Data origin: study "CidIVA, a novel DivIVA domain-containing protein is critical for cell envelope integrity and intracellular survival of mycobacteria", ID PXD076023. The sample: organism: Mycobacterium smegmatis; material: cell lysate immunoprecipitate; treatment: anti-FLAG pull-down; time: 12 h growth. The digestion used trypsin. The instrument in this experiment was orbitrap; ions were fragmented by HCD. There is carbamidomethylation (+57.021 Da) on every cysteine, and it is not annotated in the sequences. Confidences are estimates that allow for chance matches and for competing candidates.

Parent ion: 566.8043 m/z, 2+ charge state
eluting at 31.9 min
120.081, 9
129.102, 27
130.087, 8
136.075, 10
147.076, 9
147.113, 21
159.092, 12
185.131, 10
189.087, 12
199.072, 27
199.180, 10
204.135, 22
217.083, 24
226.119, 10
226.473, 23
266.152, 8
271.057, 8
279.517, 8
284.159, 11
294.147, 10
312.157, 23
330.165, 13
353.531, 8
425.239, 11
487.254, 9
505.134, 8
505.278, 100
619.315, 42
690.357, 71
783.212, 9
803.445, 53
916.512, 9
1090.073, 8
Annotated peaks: 147.113: y1 +K, 204.135: y2 +G, 505.278: y5 +PGF, 619.315: y6 +N, 690.357: y7 +A, 803.445: y8 +L, 916.512: y9 +I, 217.083: b2 +ES, 330.165: b3 +I, 129.102: y1-18, 130.087: y1-17, 199.072: b2-18, 312.157: b3-18, 425.239: b4-18, 189.087: a2, 185.131: internal-LA, 120.081: immonium F
First choice: ESILANPGFGK
Confidence in the match: near certain
Close rivals: -
Modified residues: none | Formula: C51H81N13O16 | Precursor mass error: +1.4 ppm | Bonds covered: 7 of 10 | Observed mass: 1131.594 Da | Order not shown by the fragments: E1-S2, P7-F9